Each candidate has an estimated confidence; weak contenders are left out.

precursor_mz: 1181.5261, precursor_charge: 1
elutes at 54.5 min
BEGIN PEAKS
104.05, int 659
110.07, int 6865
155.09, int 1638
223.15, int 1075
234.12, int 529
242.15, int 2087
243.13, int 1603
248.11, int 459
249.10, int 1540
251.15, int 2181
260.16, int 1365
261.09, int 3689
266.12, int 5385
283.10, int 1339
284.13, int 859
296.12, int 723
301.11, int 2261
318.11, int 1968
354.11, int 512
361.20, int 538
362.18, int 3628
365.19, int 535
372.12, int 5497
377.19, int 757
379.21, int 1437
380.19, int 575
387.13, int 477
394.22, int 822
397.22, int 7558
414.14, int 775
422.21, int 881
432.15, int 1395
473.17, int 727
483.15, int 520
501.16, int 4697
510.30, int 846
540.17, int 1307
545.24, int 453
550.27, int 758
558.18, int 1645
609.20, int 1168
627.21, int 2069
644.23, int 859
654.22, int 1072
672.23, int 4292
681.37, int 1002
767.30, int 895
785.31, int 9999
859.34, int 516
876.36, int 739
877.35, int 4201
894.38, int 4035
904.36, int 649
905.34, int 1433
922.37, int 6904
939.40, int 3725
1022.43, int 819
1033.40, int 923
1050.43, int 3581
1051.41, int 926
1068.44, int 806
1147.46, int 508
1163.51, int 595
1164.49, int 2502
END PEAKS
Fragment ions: {"y2": 260.16, "y3": 397.22, "y4": 510.30, "y6": 681.37, "b3": 372.12, "b4": 501.16, "b5": 558.18, "b6": 672.23, "b7": 785.31, "b8": 922.37, "b9": 1050.43, "y2-H2O": 242.15, "y3-H2O": 379.21, "b5-H2O": 540.17, "b6-H2O": 654.22, "b7-H2O": 767.30, "b8-H2O": 904.36, "b8-NH3": 905.34, "b9-NH3": 1033.40, "a4": 473.17, "a6": 644.23, "a8": 894.38, "a9": 1022.43, "p-H2O": 1163.51, "p-NH3": 1164.49, "internal LH-CO": 223.15, "internal LH": 251.15, "internal EM": 261.09, "internal HQ": 266.12, "internal EGN-H2O": 283.10, "internal EGN": 301.11, "internal MEG": 318.11, "internal NLH": 365.19, "internal GNLH": 422.21, "internal MEGN": 432.15, "imm M": 104.05, "imm H": 110.07}
Peptide: (-17.03)-QEMEGNLHQL 0.99
PTMs: cyclisation to pyroglutamate on the N-terminus | Formula: C49H76N14O18S | Theoretical neutral mass: 1180.5183 Da | Backbone bonds with an ion: 7 of 9 | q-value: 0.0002 | Protein: Prickle-like protein 2 (PRICKLE2, Q7Z3G6) | Observed mass: 1180.519 Da | Order taken from the database: Q1-M3

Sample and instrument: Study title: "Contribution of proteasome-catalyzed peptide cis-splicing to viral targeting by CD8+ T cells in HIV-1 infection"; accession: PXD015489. The sample was obtained from Homo sapiens. Sample details: strain: C8166; material: T cell line cells; treatment: uninfected; extract: HLA class I-bound peptides (W6/32 immunoprecipitation). The peptides were analyzed without enzymatic digestion. The peptides were measured on Orbitrap Fusion Lumos.